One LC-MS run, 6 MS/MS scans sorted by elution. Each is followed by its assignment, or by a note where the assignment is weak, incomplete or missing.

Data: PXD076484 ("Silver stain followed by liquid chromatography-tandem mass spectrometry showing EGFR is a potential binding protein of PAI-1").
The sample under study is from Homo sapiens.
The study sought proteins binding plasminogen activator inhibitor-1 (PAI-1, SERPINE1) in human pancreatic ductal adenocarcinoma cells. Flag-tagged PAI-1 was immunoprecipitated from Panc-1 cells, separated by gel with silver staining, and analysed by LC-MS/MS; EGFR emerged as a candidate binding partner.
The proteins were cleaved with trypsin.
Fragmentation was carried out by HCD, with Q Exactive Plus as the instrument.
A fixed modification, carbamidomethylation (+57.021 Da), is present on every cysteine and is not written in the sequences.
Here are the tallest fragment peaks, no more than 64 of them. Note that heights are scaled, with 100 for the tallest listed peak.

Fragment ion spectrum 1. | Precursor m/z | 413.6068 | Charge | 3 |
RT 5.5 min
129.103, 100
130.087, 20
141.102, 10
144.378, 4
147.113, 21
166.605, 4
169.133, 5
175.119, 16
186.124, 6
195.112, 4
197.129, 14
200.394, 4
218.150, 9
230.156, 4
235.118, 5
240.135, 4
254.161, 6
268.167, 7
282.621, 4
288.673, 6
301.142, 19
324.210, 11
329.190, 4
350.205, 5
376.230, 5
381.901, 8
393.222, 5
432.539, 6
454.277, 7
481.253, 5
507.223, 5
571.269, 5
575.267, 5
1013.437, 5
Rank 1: no reliable match

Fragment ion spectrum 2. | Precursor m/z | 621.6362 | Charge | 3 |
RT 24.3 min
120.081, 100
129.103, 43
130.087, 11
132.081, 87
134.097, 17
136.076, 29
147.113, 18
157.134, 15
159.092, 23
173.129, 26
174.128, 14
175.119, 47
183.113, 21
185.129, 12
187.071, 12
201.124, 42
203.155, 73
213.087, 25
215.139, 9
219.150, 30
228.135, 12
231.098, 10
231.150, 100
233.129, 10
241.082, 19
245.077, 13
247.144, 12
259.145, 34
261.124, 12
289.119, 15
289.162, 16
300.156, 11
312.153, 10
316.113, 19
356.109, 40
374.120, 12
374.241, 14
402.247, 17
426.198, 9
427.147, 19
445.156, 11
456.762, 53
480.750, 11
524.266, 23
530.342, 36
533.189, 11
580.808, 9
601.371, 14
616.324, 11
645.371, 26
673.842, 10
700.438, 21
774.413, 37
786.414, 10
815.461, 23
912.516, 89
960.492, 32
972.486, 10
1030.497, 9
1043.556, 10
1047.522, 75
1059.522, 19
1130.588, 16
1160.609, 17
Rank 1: unidentified
Several fragments fit a peptide of similar m/z: ISMPDVNLNLK/2 at m/z 622.34, with y1 147.113, b2 201.124, y3 374.241, y5 601.371, y6 700.438, y7 815.461, y8 912.516, y9 1043.556, y10 1130.588

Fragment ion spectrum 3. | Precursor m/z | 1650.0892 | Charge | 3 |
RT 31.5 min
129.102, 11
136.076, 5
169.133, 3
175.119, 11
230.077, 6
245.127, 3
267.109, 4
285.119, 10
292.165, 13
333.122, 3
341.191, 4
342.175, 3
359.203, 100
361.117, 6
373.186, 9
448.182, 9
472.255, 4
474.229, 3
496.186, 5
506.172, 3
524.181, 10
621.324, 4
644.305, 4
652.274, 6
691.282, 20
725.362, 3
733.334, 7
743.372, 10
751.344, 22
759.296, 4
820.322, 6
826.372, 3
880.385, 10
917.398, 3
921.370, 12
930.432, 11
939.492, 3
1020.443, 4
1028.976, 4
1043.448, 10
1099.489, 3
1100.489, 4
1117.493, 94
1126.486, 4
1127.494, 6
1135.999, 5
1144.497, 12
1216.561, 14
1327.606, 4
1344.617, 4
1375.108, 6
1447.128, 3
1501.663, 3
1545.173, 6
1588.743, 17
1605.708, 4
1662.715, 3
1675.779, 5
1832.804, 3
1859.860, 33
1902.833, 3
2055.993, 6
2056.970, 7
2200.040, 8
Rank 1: none found

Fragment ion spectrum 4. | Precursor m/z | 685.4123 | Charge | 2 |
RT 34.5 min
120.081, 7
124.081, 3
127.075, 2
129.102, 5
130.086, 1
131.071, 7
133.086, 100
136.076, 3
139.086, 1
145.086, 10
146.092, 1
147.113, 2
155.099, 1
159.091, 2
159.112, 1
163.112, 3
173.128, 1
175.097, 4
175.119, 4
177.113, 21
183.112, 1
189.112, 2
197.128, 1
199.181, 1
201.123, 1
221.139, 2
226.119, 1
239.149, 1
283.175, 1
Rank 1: unassigned

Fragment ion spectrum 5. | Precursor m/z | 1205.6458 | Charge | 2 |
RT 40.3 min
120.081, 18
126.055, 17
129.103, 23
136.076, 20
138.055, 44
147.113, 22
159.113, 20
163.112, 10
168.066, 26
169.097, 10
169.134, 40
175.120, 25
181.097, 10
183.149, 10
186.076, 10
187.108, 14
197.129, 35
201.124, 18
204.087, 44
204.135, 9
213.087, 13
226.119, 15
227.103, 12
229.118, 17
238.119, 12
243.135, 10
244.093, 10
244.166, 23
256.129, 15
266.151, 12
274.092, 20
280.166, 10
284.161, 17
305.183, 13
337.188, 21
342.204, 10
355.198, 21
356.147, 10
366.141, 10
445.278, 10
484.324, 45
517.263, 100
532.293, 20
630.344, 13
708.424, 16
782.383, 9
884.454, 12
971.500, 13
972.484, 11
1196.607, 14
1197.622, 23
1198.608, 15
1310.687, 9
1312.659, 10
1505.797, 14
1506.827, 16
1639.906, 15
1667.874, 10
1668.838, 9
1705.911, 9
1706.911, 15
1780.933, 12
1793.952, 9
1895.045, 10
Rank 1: DILATNGVIHYIDELLIPDSAK (0.90)
PTMs: none
Residues whose order the peaks leave open: D1-I2, A4-Y11, D13-L15, P18-D19, S20-A21
Annotation:
y1 147.113
y3 305.183
y5 517.263
y6 630.344
b2 229.118
b3 342.204
b11 1197.622
b12 1310.687
b15 1667.874
b16 1780.933
y1-H2O 129.103
a2 201.124
imm(Y) 136.076

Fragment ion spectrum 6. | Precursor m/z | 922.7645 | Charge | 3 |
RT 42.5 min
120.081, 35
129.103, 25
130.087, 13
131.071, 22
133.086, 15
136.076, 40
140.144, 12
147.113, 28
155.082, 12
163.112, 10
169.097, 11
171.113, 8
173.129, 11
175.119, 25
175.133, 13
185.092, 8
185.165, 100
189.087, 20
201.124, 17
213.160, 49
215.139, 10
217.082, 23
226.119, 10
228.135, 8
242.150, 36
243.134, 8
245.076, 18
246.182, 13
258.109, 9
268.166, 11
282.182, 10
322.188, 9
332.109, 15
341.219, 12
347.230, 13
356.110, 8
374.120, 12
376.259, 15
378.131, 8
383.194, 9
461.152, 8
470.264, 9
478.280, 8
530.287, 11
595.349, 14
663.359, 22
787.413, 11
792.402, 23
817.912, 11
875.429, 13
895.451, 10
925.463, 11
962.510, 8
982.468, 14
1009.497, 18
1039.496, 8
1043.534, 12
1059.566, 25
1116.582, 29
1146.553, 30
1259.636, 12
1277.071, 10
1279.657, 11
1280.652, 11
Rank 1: unassigned